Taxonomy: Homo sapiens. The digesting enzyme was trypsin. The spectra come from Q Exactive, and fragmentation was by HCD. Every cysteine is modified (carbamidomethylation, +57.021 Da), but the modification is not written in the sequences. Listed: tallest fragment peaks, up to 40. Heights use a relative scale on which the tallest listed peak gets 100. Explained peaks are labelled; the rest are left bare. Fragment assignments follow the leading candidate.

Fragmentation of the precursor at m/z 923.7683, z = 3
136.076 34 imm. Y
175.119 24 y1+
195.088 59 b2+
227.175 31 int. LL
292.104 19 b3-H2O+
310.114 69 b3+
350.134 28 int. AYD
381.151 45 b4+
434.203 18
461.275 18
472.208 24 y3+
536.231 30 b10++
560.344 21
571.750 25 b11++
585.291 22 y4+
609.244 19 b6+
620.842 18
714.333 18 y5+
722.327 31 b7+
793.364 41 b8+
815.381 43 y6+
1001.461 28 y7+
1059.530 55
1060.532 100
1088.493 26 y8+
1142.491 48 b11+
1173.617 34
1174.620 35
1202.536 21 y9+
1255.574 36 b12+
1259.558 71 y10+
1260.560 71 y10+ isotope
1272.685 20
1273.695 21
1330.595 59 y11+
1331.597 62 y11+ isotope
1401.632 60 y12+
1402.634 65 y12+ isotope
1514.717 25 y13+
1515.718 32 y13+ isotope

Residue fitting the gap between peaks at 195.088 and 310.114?
The gap equals 115.026 and corresponds to aspartate (D), which has a residue mass of 115.027.

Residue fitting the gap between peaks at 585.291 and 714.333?
The gap amounts to 129.042; the matching residue is glutamate (E) at residue mass 129.043.

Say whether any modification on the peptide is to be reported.
Negative.

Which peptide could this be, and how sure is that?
{"GHDAPMIAYDALLAAGNSWTELCHR": 0.99}

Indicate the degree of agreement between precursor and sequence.
Calculated m/z: 923.7672; error: +1.1 ppm.

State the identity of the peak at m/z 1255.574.
The identity of the m/z 1255.574 peak is b12+: the first 12 residues (GHDAPMIAYDAL), charge 1+.